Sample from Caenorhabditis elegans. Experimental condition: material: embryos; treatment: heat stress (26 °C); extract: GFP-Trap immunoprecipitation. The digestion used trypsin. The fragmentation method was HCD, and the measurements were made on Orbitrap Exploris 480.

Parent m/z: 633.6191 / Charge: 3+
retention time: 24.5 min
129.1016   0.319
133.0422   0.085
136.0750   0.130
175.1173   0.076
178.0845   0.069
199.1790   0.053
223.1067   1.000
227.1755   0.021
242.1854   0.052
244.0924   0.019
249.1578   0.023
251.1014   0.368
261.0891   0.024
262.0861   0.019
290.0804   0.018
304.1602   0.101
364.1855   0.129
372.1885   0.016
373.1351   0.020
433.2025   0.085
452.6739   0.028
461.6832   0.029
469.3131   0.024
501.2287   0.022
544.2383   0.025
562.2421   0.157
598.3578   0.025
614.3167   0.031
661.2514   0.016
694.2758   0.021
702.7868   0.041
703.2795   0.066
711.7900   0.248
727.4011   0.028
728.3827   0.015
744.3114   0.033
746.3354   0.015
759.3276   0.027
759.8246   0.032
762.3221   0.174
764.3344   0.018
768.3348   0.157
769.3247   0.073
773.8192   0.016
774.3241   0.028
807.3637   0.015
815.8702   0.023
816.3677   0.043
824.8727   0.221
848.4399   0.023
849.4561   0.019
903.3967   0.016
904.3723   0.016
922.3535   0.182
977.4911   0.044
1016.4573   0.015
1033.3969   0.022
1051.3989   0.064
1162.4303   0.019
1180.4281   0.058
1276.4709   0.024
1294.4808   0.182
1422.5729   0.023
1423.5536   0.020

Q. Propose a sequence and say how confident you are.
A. SYLLKNEEC(+57.02)EAEEER
Certainty: very strong, 99%

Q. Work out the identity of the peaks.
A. 175.1173 y1 +R | 304.1602 y2 +E | 433.2025 y3 +E | 562.2421 y4 +E | 762.3221 y6 +EA | 922.3535 y7 +C(+57.02) | 461.6832 y7^2 | 1051.3989 y8 +E | 1180.4281 y9 +E | 1294.4808 y10 +N | 1422.5729 y11 +K | 711.7900 y11^2 | 768.3348 y12^2 +L | 824.8727 y13^2 +L | 251.1014 b2 +SY | 364.1855 b3 +L | 848.4399 b7 | 977.4911 b8 +E | 544.2383 y4-18 | 744.3114 y6-18 | 452.6739 y7-18^2 | 1162.4303 y9-18 | 1276.4709 y10-18 | 702.7868 y11-18^2 | 703.2795 y11-17^2 | 759.3276 y12-18^2 | 759.8246 y12-17^2 | 815.8702 y13-18^2 | 816.3677 y13-17^2 | 223.1067 a2 | 199.1790 int(LL-28) | 227.1755 int(LL) | 242.1854 int(LK) | 244.0924 int(NE) | 262.0861 int(EC(+57.02)-28) | 290.0804 int(EC(+57.02)) | 372.1885 int(KNE) | 373.1351 int(NEE) | 469.3131 int(LLKN) | 501.2287 int(KNEE) | 133.0422 imm. C(cam) | 136.0750 imm. Y

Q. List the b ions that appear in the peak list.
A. b2, b3, b7 and b8.

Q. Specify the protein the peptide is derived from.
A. Vitellogenin-1 (vit-1, P55155), residues 1470 to 1484 (shared; other genes: 1).

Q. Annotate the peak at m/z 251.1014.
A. Peak m/z 251.1014 -> b2: the first 2 residues (SY), charge 1+.